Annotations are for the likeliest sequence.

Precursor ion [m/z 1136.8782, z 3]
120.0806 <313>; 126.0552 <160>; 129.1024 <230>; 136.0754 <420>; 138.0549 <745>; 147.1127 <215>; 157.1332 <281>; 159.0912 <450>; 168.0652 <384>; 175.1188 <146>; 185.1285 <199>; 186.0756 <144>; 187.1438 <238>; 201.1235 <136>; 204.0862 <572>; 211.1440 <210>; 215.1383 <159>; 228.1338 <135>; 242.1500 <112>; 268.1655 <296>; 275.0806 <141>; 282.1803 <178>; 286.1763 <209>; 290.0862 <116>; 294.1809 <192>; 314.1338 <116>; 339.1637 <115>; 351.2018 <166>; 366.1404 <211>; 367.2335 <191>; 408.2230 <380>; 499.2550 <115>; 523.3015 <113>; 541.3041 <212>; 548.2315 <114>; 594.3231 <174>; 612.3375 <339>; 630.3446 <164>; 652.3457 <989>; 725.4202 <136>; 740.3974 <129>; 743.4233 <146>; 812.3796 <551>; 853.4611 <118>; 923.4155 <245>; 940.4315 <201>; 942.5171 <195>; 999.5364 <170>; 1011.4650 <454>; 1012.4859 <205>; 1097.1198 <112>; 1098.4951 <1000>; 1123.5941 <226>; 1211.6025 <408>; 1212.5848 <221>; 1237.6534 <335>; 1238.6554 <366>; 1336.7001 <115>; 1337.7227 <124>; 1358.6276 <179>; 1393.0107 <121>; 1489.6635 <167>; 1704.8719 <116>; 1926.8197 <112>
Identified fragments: 120.0806 imm. F | 129.1024 y1-H2O | 136.0754 imm. Y | 147.1127 y1 | 157.1332 a2 | 159.0912 imm. W | 185.1285 b2 | 187.1438 int. IT-CO | 201.1235 int. TV | 215.1383 int. IT | 228.1338 int. AGV | 242.1500 int. LQ | 268.1655 b3-H2O | 275.0806 int. NC(+57.02) | 286.1763 b3 | 294.1809 y2 | 351.2018 y3 | 367.2335 b4-H2O | 408.2230 y4 | 541.3041 b6-H2O | 612.3375 b7-H2O | 630.3446 b7 | 652.3457 y6 | 725.4202 b8-H2O | 743.4233 b8 | 812.3796 y7 | 923.4155 y8-NH3 | 940.4315 y8 | 942.5171 b10 | 999.5364 b11 | 1011.4650 y9 | 1098.4951 y10 | 1211.6025 y11 | 1358.6276 y12 | 1489.6635 y13 | 1926.8197 y16
Proposed peptides: {"AITVSSALQAGVVWVNC(+57.02)YMM(+15.99)LSAQC(+57.02)PFGGFK": "95%", "AITVSSALQAGVVWVNC(+57.02)YM(+15.99)MLSAQC(+57.02)PFGGFK": "5%"}
The fragments leave the site open.
PTMs: carbamidomethylation on C17, oxidation on M20 and carbamidomethylation on C25
Mass error: -1.4 ppm
Backbone bonds with an ion: 19 of 30
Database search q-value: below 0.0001
Source protein: Aldehyde dehydrogenase 1A1 (Aldh1a1, P24549)
Residues: 440-470
Taxon: Mus musculus
Precursor neutral mass: 3407.613 Da
Order taken from the database: A1-I2, V4-A7, Q9-A10, V12-V15, N16-Y18, P26-F27

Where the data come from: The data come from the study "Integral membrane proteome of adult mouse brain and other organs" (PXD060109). The sample is from Mus musculus. Experimental condition: genotype: wild type; material: lung; extract: integral membrane fraction (carbonate-extracted); time: adult. Peptides were generated by digestion with trypsin.